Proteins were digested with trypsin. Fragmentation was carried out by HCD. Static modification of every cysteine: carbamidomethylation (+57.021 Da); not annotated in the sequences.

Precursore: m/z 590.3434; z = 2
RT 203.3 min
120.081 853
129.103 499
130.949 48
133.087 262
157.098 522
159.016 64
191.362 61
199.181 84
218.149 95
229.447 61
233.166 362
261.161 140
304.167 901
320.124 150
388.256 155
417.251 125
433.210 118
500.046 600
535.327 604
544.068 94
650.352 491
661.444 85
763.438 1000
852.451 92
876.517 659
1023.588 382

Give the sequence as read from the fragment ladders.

Neutral precursor mass: 1178.672 Da, from m/z 590.3434 at charge 2+.

We read the y series from the C-terminus, starting from water plus a proton (19.018):
y2 218.149: +199.131 = a gap that fits A + K (order open)
y4 388.256: +170.107 = a gap that fits A + V, or G + L/I (order open)
y5 535.327: +147.071 = F
y6 650.352: +115.025 = D
y7 763.438: +113.086 = L/I
y8 876.517: +113.079 = L/I
y9 1023.588: +147.071 = F
What remains between the final y ion and the whole peptide (MH+)? 156.09 = a gap that fits R, or G + V (order open)

The b series is read from the N-terminus and starts from a proton (1.007):
b 157.098: +156.091 = a gap that fits R, or G + V (order open)
b 304.167: +147.069 = F
b 417.251: +113.084 = L/I

Sequence with mass gaps: {156.091}FLLDF{170.107}{199.131}. L stands for leucine or isoleucine, which have the same mass.

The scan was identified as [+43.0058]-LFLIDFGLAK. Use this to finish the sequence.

156.091 = [+43.0058]-L (calculated 156.090)
170.107 = GL (calculated 170.106)
199.131 = AK (calculated 199.132)
Its calculated mass is 1178.670 Da, and the precursor gives 1178.672.

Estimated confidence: 99%
Peak annotations: 120.08: immonium F | 129.10: a1 | 157.10: b1 | 218.15: y2 | 233.17: internal FL-CO | 261.16: internal FL | 304.17: b2 | 320.12: internal DFG | 388.26: y4 | 417.25: b3 | 433.21: internal IDFG | 535.33: y5 | 650.35: y6 | 763.44: y7 | 876.52: y8 | 1023.59: y9